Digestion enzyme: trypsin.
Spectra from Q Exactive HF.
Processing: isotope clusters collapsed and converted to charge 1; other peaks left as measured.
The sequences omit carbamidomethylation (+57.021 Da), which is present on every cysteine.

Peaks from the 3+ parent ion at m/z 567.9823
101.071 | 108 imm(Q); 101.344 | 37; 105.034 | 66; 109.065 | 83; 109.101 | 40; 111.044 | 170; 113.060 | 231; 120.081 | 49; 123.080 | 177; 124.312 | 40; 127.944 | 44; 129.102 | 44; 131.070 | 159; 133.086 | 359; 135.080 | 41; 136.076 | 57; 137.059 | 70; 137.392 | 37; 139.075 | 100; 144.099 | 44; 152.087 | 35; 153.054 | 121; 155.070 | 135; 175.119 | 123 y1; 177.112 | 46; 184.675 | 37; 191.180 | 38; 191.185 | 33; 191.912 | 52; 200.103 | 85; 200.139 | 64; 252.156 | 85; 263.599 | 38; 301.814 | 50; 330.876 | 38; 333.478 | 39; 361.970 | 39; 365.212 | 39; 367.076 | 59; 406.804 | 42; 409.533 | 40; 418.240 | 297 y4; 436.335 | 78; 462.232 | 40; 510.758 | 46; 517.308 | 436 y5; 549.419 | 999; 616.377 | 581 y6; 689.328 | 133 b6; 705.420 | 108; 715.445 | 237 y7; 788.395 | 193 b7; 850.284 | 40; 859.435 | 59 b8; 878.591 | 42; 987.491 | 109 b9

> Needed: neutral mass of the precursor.
From (m/z − 1.00728) × 3 we get 1700.925 Da.

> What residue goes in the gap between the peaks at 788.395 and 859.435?
gap=71.040; residue=alanine (A); residue mass=71.037

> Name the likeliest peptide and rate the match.
KM[+15.9949]NGLEVAQVVVGSVR - near certain

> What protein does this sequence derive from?
Small ribosomal subunit protein bS1A (rps1A, P73530), residues 189 to 204.

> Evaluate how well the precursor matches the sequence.
The theoretical value, m/z 567.9821, yields a relative error of +0.4 ppm.

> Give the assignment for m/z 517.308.
m/z 517.308 corresponds to y5, i.e. the last 5 residues (VGSVR), charge 1+.